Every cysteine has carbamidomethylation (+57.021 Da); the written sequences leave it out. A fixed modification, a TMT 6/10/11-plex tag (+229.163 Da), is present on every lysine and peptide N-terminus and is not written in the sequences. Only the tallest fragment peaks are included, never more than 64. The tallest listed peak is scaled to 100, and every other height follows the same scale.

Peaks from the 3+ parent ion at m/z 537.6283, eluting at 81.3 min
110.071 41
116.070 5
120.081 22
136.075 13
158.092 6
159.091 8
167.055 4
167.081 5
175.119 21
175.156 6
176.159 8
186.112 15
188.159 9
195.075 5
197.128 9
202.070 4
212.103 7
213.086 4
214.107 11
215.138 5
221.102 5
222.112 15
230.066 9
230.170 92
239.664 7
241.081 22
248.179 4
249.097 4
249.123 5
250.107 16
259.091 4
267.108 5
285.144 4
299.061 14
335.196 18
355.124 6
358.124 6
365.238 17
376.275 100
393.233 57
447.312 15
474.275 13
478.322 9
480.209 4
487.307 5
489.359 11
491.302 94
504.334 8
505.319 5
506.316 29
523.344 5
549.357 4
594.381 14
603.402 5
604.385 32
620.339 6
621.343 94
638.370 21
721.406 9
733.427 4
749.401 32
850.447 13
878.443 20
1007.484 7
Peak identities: 376.275 = y(1) | 621.343 = b(3) | 491.302 = y(2) | 230.170 = intact tag | 393.233 = b(1) | 604.385 = y(3) | 749.401 = b(4) | 506.316 = b(2) | 241.081 = int EE-18 | 878.443 = b(5) | 365.238 = a(1) | 850.447 = a(5) | 474.275 = y(2)-17 | 136.075 = immonium Y | 478.322 = a(2) | 721.406 = a(4) | 1007.484 = b(6) | 259.091 = int EE | 733.427 = y(4)
Peptide candidates: {"YIDQEELN[Deamidated]K": "almost certain"}
PTMs: deamidation on N8; Molecular formula: C66[13C]8H117N13[15N]2O24; Calculated mass: 1609.8605 Da; Explained intensity: 61%; Bond coverage: 8 of 8; Observed mass: 1609.863 Da

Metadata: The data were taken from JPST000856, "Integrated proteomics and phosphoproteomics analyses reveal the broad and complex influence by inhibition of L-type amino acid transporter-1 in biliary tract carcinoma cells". Organism of origin: Homo sapiens. Experimental condition: strain: KKU-100; material: biliary tract cancer cells; extract: whole proteome. Proteins were subjected to digestion with trypsin. The mass spectrometer was Q Exactive.